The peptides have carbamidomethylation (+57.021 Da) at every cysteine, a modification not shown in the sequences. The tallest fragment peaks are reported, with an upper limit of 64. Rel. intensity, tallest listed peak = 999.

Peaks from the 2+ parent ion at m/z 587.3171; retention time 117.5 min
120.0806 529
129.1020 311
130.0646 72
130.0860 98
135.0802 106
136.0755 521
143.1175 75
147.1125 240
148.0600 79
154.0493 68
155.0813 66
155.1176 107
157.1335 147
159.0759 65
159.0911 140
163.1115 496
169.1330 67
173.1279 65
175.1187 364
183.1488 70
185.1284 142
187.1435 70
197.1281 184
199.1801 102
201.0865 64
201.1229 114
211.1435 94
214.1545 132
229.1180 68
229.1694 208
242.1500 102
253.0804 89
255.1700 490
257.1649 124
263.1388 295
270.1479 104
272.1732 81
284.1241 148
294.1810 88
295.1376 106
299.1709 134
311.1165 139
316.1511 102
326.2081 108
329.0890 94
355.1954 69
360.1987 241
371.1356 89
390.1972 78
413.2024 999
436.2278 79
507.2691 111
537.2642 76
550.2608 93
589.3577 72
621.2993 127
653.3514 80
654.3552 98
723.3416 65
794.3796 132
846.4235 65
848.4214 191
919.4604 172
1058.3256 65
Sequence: (ac)-VLANLAHPPAE (0.85)
Modifications: acetylation on the N-terminus
Elemental formula: C53H84N14O16
Theoretical neutral mass: 1172.6190 Da
Error: +0.6 ppm
Share of listed intensity explained: 26%
Taxon: Homo sapiens
Explained peaks: 148.0600 [y1]; 316.1511 [y3]; 413.2024 [y4]; 550.2608 [y5]; 621.2993 [y6]; 848.4214 [y8]; 919.4604 [y9]; 255.1700 [b2]; 326.2081 [b3]; 201.0865 [y2-H2O]; 299.1709 [LAN internal]; 436.2278 [NLAH internal]

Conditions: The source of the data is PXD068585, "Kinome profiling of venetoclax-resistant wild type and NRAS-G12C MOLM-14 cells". This one is from Homo sapiens. Protease for the digest: trypsin. The measurements used Q Exactive HF as the mass spectrometer and HCD for fragmentation.